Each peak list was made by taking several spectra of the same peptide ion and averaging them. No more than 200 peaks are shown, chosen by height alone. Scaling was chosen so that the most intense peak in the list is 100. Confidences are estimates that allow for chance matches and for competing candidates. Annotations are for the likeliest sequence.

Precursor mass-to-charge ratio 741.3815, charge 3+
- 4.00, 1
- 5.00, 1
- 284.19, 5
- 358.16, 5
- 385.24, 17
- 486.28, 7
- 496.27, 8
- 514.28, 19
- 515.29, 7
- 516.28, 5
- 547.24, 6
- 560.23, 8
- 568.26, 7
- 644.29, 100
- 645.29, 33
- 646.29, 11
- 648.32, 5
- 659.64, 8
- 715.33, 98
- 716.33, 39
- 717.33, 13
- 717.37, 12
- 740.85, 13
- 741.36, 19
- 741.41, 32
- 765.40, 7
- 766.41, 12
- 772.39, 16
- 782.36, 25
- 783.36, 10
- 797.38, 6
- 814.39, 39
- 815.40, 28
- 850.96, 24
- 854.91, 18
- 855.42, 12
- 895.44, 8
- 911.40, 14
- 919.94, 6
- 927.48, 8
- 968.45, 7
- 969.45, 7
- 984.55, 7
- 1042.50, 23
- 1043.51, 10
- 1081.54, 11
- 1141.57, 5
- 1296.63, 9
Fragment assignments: 547.24: y5, 644.29: y6 +P, 715.33: y7 +A, 358.16: y7^2, 814.39: y8 +V, 927.48: y9 +L, 1042.50: y10 +D, 1141.57: y11 +V, 854.91: y17^2, 385.24: b4, 514.28: b5 +E, 968.45: b10, 1081.54: b11 +L, 496.27: b5-H2O, 486.28: a5, 284.19: int LVA, 568.26: int PDGGQL, 515.29: b5 isotope, 645.29: y6 isotope, 646.29: y6 2nd isotope, 716.33: y7 isotope, 717.33: y7 2nd isotope, 815.40: y8 isotope, 855.42: y17^2 isotope, 969.45: b10 isotope, 1043.51: y10 isotope
Match: ASLIEPDGGQLVDLVAPEEGGR [good]
Calculated mass: 2221.1226 Da | Share of listed intensity explained: 69% | Cleavages seen: 10 of 21 | Residues the ladder does not order: A1-I4, P6-Q10, E18-R22

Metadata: The origin of the sample is Zea mays. The technique used to fragment the peptides was CID.